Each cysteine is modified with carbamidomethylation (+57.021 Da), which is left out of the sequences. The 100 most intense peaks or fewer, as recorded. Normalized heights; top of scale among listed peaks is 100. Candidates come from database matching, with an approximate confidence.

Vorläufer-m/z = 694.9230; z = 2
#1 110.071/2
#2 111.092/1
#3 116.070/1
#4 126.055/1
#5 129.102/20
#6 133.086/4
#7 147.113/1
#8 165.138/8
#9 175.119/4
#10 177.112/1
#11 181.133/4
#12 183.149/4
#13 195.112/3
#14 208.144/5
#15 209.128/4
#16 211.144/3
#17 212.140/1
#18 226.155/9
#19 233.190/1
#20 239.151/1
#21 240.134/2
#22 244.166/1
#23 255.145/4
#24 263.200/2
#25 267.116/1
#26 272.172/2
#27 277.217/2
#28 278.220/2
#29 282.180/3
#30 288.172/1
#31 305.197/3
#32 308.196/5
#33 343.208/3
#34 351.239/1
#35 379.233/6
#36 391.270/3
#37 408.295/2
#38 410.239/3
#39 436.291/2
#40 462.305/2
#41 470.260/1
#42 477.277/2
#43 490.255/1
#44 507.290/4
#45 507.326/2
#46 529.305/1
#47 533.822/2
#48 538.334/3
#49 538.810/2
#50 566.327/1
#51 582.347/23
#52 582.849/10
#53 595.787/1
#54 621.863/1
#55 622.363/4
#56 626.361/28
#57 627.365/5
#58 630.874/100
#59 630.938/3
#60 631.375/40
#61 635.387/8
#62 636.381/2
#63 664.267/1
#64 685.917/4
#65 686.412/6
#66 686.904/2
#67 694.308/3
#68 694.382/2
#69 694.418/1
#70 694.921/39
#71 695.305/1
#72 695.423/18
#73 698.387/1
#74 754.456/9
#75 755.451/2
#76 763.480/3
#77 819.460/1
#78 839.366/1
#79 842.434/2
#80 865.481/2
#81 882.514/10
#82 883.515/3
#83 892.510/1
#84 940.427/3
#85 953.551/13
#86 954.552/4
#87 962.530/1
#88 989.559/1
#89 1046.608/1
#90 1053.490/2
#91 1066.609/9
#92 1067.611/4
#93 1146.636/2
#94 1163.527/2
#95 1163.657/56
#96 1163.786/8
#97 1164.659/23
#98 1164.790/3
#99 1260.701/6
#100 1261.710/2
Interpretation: KPPLAQKPSVAPR (prob. 0.99)
PTMs: none | Formula: C63H109N19O16 | Matched intensity: 66% | Species: Homo sapiens | Residues whose order the peaks leave open: S9-V10
Annotated peaks: 630.87 -> y12 2+, 631.38 -> y12 2+ isotope, 694.92 -> p 2+, 626.36 -> y6, 582.35 -> y11 2+, 695.42 -> p 2+ isotope, 953.55 -> y9, 582.85 -> y11 2+ isotope, 882.51 -> y8, 226.16 -> b2, 754.46 -> y7, 635.39 -> b6, 379.23 -> internal PPLA, 686.41 -> p-NH3 2+, 208.14 -> b2-H2O, 308.20 -> internal PPL, 627.37 -> y6 isotope, 685.92 -> p-H2O 2+, 175.12 -> y1, 954.55 -> y9 isotope, 507.29 -> internal PPLAQ, 183.15 -> internal PL-CO, 622.36 -> y12-NH3 2+, 255.15 -> y2-NH3, 209.13 -> b2-NH3, 305.20 -> b3-H2O, 538.33 -> internal PLAQK, 282.18 -> internal PLA, 343.21 -> y3, 195.11 -> internal PP, 410.24 -> internal PLAQ, 763.48 -> b7, 883.52 -> y8 isotope, 211.14 -> internal PL, 272.17 -> y2, 533.82 -> y10 2+, 436.29 -> b4, 477.28 -> y9 2+, 865.48 -> y8-NH3, 408.30 -> a4, 507.33 -> b5, 621.86 -> y12-H2O 2+, 529.31 -> y5

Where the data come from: The sample derives from Homo sapiens. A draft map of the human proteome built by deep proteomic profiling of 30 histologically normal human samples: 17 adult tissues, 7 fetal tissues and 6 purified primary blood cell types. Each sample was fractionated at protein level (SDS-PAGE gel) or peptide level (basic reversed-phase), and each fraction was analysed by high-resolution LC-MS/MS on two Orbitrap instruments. Protease for the digest: trypsin. Peptides were fragmented with HCD.